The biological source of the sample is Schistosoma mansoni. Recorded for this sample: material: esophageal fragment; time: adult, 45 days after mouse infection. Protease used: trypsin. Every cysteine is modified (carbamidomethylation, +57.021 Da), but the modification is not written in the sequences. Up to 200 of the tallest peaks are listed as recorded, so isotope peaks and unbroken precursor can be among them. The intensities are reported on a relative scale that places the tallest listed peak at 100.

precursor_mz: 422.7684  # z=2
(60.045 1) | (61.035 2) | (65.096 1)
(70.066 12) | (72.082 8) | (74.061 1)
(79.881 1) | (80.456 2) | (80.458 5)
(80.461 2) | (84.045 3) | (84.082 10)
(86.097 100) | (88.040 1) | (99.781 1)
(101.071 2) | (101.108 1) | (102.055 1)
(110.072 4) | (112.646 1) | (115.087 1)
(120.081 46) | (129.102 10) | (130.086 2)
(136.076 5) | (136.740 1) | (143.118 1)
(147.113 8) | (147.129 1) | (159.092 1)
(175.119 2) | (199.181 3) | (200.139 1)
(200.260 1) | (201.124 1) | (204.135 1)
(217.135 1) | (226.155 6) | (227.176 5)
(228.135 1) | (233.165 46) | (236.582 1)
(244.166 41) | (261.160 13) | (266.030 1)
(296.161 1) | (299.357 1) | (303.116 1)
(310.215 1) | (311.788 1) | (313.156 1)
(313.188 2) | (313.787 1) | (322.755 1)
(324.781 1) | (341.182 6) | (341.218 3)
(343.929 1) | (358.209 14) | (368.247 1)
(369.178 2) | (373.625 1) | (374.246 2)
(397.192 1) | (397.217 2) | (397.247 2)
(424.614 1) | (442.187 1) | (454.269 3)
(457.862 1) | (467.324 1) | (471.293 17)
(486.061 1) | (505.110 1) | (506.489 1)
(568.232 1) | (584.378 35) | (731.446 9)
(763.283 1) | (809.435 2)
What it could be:
1. LFILNPK (almost certain, 99%)
PTMs: none
Molecular formula: C42H69N9O9
Calculated mass: 843.5218 Da
Precursor error: +0.5 ppm
Intensity explained: 83%
Bonds covered: 6 of 6
Organism: Schistosoma mansoni
Order taken from the database: none
Matched peaks: 70.07 (imm. P), 84.08 (imm. K-NH3), 86.10 (imm. L/I), 101.11 (imm. K), 120.08 (imm. F), 129.10 (y1-H2O), 130.09 (y1-NH3), 147.11 (y1), 199.18 (internal IL-CO), 200.14 (internal LN-CO), 226.16 (y2-H2O), 227.18 (internal IL), 228.14 (internal LN), 233.17 (a2), 244.17 (y2), 261.16 (b2), 341.18 (y3-NH3), 341.22 (internal ILN), 358.21 (y3), 374.25 (b3), 454.27 (y4-NH3), 471.29 (y4), 584.38 (y5), 731.45 (y6)